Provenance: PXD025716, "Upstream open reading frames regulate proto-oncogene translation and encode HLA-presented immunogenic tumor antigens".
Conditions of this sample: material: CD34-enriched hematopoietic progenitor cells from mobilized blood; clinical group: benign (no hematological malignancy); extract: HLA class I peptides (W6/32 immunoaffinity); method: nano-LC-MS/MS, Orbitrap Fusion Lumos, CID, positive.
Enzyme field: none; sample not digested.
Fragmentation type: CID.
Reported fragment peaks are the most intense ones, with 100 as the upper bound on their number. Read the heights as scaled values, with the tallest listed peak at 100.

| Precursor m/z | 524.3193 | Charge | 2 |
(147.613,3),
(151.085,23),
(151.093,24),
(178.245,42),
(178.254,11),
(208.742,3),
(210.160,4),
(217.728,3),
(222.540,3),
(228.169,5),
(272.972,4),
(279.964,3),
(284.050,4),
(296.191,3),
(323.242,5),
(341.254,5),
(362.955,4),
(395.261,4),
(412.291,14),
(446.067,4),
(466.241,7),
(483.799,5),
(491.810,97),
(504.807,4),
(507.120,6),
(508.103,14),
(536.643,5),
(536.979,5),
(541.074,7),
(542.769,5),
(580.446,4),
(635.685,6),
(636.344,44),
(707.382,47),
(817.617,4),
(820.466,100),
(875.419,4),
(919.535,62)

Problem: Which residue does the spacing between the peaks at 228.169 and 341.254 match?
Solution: For a gap of 113.085, the match is leucine or isoleucine (L/I), with residue mass 113.084.

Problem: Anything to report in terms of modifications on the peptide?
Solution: No modifications to list.

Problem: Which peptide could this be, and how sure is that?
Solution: KVIAGLYQR
Confidence: 0.99

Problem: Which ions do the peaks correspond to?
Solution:
* 466.241 = y3+
* 636.344 = y5+
* 707.382 = y6+
* 820.466 = y7+
* 919.535 = y8+
* 228.169 = b2+
* 341.254 = b3+
* 412.291 = b4+
* 210.160 = b2-H2O+
* 323.242 = b3-H2O+
* 395.261 = b4-NH3+

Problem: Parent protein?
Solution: DNA-dependent protein kinase catalytic subunit (PRKDC, P78527), residues 3372 to 3380.